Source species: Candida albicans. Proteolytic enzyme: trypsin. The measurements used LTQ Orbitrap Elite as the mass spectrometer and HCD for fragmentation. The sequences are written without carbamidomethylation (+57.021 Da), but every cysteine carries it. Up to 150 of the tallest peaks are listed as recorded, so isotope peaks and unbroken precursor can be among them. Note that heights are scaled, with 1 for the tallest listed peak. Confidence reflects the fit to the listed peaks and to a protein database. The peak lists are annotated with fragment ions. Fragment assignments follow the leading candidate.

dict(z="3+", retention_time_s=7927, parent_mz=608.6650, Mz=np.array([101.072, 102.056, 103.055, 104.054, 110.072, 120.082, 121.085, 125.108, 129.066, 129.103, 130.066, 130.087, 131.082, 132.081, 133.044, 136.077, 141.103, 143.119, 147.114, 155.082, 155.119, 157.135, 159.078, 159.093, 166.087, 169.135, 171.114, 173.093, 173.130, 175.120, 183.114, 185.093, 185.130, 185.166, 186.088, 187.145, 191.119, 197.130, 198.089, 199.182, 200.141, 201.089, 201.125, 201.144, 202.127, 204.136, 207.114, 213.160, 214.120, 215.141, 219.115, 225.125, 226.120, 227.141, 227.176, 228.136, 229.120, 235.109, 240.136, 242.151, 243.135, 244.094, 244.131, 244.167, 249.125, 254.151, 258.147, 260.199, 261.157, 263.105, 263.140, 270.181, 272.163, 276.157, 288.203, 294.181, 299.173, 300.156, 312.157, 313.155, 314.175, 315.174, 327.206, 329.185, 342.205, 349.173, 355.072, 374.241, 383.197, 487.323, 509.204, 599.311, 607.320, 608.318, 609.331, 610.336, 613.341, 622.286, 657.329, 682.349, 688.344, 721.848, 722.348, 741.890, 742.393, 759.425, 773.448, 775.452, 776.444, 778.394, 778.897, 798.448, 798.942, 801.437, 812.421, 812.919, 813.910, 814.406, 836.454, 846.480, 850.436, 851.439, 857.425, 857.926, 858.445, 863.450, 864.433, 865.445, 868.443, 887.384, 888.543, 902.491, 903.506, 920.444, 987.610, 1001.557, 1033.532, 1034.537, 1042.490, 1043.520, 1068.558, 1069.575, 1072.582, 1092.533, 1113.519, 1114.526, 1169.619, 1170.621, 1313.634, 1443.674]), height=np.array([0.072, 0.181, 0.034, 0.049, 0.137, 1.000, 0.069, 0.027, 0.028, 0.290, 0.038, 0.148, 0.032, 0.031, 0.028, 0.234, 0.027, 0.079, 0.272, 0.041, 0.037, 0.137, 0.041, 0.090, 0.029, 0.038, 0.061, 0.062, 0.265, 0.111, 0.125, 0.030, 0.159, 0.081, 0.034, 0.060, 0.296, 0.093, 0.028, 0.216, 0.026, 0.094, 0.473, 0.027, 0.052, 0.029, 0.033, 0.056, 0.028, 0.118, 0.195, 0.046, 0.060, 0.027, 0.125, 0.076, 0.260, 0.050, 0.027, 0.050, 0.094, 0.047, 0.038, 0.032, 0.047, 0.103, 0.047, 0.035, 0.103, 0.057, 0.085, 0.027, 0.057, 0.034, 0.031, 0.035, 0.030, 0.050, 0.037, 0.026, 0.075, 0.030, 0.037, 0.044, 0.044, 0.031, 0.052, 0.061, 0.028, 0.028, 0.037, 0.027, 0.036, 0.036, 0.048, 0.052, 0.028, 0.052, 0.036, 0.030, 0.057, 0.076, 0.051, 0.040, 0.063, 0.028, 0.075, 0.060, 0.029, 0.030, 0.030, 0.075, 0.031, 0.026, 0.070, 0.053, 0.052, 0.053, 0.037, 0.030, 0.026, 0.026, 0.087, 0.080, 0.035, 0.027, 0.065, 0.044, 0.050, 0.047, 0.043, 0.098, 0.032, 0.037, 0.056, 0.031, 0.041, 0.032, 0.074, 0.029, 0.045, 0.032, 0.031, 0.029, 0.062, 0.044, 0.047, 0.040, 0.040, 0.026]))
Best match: no peptide assigned